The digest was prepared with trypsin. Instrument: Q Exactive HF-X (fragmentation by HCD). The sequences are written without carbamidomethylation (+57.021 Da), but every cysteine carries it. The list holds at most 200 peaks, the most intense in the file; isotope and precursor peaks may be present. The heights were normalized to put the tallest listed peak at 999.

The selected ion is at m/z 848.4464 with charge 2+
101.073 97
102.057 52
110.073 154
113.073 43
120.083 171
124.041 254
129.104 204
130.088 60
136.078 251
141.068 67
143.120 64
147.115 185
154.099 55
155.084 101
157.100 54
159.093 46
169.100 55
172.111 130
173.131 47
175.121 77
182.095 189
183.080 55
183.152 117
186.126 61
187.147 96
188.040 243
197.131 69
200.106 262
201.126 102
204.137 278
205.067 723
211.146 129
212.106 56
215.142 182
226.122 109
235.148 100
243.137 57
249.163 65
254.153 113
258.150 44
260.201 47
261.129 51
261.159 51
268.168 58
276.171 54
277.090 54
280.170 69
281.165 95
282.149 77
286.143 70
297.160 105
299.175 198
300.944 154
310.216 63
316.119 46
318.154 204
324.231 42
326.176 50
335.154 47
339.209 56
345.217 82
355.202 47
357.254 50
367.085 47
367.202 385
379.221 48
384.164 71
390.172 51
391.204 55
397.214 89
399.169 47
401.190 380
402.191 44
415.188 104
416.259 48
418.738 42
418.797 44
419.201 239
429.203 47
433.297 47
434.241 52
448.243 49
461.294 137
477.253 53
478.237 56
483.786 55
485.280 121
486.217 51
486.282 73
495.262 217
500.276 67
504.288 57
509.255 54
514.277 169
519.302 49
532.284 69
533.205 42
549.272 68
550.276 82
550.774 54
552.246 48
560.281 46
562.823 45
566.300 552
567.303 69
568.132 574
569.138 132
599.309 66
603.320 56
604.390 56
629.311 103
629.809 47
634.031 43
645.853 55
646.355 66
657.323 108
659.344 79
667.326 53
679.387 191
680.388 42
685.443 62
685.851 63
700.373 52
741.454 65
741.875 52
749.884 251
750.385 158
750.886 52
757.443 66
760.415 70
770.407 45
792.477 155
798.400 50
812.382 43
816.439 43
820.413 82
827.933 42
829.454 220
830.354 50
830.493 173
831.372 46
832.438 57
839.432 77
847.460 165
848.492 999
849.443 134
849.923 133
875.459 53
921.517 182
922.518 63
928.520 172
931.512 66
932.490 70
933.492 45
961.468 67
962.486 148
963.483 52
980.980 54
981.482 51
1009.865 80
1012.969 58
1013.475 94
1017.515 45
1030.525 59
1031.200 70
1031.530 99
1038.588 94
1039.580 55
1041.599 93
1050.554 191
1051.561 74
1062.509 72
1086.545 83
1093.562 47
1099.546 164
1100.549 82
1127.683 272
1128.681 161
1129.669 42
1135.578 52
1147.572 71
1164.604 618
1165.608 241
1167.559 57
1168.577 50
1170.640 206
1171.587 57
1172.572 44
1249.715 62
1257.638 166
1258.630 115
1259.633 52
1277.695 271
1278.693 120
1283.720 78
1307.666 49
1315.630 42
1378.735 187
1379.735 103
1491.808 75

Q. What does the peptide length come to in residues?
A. It has 15 residues.

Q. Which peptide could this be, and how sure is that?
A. GM[Oxidation]LTINEELIAQYGK
Confidence: high, 99%

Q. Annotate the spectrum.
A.
b2 205.067
y10 1164.604
y5 566.300
y3 367.202
b4-H2O 401.190
y2 204.137
y11 1277.695
Imm-Y 136.078
y10 iso1 1165.608
b4 419.201
y4 495.262
b3 318.154
y1-H2O 129.104
y9 1050.554
y6 679.387
y12 1378.735
y1 147.115
y8 921.517
b5-H2O 514.277
y7 792.477
y11 iso1 1278.693
b3-CH4SO 254.153
y12 iso1 1379.735
b6-NH3 629.311
Imm-Q 101.073
parent-H2O++ 839.432
y13 1491.808
y9 iso1 1051.561
y10-NH3 1147.572
y5 iso1 567.303
b5 532.284
y5-NH3 549.272
b2-CH4SO 141.068
y8 iso1 922.518
y2-H2O 186.126
y1-NH3 130.088
a5 504.288
y4-NH3 478.237
a4 391.204
y4-H2O 477.253
Imm-E 102.057
b4-CH4SO 355.202
b9 1017.515
b4-H2O iso1 402.191
y6 iso1 680.388

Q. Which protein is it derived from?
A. Cytochrome ubiquinol oxidase subunit I (RAK27_00755, A0AAW9JXV2, Carnobacterium maltaromaticum), residues 305 to 319.

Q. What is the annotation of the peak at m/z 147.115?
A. Peak m/z 147.115 -> y1: the last residue (K), charge 1+.